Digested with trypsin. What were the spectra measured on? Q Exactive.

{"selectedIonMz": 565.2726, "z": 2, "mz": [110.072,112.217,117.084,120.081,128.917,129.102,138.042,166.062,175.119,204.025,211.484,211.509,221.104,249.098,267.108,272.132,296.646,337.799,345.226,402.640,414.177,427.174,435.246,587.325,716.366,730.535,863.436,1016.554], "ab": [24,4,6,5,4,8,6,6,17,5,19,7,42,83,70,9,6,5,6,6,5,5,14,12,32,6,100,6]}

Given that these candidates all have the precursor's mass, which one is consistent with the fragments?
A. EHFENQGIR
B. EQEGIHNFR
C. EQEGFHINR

EHFENQGIR, labeled A. Ion matches (b and y): 7 for A, 1 for B and 1 for C.

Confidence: 0.99
Peak annotations:
y1 175.119
y3 345.226
y5 587.325
y6 716.366
y7 863.436
b2 267.108
b3 414.177
b2-H2O 249.098
imm H 110.072
imm F 120.081